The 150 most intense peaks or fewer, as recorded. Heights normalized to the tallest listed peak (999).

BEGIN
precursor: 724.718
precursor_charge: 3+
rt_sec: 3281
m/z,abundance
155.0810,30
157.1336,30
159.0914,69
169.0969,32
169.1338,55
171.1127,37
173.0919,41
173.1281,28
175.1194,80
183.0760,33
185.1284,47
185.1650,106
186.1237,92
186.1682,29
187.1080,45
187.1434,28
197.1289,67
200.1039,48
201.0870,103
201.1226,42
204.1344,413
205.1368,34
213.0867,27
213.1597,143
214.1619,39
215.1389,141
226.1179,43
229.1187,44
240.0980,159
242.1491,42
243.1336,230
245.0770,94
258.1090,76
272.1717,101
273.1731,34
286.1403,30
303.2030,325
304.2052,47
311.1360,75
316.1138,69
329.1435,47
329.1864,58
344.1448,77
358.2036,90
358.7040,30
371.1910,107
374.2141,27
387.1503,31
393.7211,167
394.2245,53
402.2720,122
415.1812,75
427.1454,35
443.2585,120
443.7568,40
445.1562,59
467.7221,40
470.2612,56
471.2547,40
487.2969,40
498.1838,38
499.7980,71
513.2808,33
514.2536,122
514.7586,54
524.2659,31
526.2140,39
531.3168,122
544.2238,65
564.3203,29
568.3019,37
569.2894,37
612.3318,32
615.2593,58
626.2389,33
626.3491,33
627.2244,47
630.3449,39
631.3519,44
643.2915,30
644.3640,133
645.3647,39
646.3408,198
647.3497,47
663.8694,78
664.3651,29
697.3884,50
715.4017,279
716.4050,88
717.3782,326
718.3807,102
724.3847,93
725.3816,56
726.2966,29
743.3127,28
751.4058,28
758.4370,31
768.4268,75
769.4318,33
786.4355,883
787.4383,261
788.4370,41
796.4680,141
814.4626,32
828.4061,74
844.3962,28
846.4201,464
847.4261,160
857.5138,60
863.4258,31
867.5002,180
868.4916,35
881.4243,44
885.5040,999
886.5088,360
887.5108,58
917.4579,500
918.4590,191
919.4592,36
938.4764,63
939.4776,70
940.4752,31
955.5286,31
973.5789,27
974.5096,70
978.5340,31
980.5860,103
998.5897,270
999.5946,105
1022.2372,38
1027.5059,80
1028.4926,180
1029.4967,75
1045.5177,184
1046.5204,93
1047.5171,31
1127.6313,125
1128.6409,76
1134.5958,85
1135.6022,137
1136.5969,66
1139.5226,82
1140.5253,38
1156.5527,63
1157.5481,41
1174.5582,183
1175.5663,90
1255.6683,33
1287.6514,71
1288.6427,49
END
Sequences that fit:
* KAETTLAAVLEQAEADEVVGK (secure)
Modifications: none
Molecular formula: C93H158N24O35
Monoisotopic mass: 2171.1321 Da
Matched intensity: 81%
Bonds covered: 14 of 20
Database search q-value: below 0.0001
Organism: Frankia alni
Residues whose order the peaks leave open: K1-L6, G20-K21
Peak identities:
157.1336	internal LA-CO
171.1127	internal AV
173.0919	internal AE-CO
183.0760	internal AE-H2O
185.1284	internal LA
185.1650	internal VL-CO
186.1237	y2-H2O
186.1682	internal VL-CO isotope
187.1080	y2-NH3
187.1434	internal TL-CO
197.1289	internal TL-H2O
200.1039	internal QA
201.0870	internal AE
201.1226	internal EV-CO
204.1344	y2
205.1368	y2 isotope
213.1597	internal VL
214.1619	internal VL isotope
215.1389	internal TL
229.1187	internal EV
240.0980	internal EQ-H2O
242.1491	internal AAV
243.1336	internal LE
245.0770	internal DE
258.1090	internal EQ
303.2030	y3
304.2052	y3 isotope
311.1360	internal EQA-H2O
316.1138	internal EAD
329.1435	internal EQA
344.1448	internal DEV
358.2036	b7++
358.7040	b7++ isotope
371.1910	internal LEQ
387.1503	internal AEAD
393.7211	b8++
394.2245	b8++ isotope
402.2720	y4
415.1812	internal ADEV
443.2585	b9++
443.7568	b9++ isotope
445.1562	internal EADE
470.2612	internal VLEQ
499.7980	b10++
514.2536	b5-NH3
531.3168	y5
564.3203	b11++
626.3491	b6-H2O
644.3640	b6
645.3647	b6 isotope
646.3408	y6
647.3497	y6 isotope
663.8694	b13++
664.3651	b13++ isotope
697.3884	b7-H2O
715.4017	b7
716.4050	b7 isotope
717.3782	y7
718.3807	y7 isotope
758.4370	a8
768.4268	b8-H2O
769.4318	b8-H2O isotope
786.4355	b8
787.4383	b8 isotope
788.4370	b8 2nd isotope
828.4061	y8-H2O
846.4201	y8
847.4261	y8 isotope
857.5138	a9
867.5002	b9-H2O
885.5040	b9
886.5088	b9 isotope
887.5108	b9 2nd isotope
917.4579	y9
918.4590	y9 isotope
919.4592	y9 2nd isotope
980.5860	b10-H2O
998.5897	b10
999.5946	b10 isotope
1027.5059	y10-H2O
1028.4926	y10-NH3
1029.4967	y10-NH3 isotope
1045.5177	y10
1046.5204	y10 isotope
1047.5171	y10 2nd isotope
1127.6313	b11
1128.6409	b11 isotope
1156.5527	y11-H2O
1157.5481	y11-H2O isotope
1174.5582	y11
1175.5663	y11 isotope
1287.6514	y12

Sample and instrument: Species: Frankia alni ACN14a. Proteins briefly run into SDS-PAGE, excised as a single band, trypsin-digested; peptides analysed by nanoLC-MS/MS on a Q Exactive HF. The sample: strain: ACN14a. Digestion: trypsin.